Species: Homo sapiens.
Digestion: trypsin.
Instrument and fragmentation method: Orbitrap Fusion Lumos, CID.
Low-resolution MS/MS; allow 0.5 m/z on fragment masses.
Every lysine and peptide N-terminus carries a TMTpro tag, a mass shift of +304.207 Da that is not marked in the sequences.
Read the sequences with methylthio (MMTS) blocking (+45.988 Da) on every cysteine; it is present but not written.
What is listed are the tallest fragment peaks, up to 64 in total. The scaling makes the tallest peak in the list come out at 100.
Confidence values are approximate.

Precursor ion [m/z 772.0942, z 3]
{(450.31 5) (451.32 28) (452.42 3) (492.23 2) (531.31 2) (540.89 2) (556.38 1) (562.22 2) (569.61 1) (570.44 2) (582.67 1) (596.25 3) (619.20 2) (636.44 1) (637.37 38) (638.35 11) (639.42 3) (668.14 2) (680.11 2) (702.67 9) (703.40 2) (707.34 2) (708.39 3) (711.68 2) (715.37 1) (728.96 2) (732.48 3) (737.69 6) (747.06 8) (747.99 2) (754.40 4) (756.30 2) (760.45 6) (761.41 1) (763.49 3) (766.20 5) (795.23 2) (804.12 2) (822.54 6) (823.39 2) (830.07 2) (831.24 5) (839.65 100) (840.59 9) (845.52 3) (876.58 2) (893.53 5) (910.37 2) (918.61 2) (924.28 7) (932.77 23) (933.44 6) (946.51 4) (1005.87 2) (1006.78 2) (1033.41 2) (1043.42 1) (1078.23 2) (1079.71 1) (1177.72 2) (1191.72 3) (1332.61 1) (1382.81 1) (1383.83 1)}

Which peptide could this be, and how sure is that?
QWLLTSGTTEANAWK
How sure: very high, 99%
Close rivals: nothing close

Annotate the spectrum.
b13++ (839.65), y2 (637.37), y1 (451.32), b14++ or y14-H2O++ (932.77), y2 isotope (638.35), b10-H2O++ (702.67), b11++ (747.06), y4 (822.54), prec-H2O+++ (766.20), y5 (893.53), b5 (946.51), b4 (845.52), y3 (708.39), b8 (1191.72), y1 isotope (452.42), b3 (732.48), b8++ (596.25), a5 (918.61), b12++ (804.12), y4 isotope (823.39)

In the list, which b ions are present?
b3, b4, b5, b8, b11, b12 and b13.